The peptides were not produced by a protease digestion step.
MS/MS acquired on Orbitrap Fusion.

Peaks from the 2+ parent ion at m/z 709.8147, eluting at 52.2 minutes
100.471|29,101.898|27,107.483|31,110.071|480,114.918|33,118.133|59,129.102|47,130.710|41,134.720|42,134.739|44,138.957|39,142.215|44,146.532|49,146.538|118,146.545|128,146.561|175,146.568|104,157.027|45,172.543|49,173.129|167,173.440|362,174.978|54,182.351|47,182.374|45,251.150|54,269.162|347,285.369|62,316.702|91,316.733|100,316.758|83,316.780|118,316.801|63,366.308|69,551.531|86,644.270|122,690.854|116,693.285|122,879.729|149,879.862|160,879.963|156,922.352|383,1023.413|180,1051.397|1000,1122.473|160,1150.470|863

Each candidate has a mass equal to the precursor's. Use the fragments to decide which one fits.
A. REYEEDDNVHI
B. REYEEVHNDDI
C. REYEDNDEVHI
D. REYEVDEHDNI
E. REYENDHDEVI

The answer is C. The b and y ion matches total 4 for A, 1 for B, 6 for C, 1 for D and 1 for E.

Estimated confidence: firm, 99%
Fragment matches: imm. H (110.071); y2-H2O+ (251.150); y2+ (269.162); b10++ (644.270); b5+ (693.285); b7+ (922.352); b8+ (1051.397); a9+ (1122.473); b9+ (1150.470)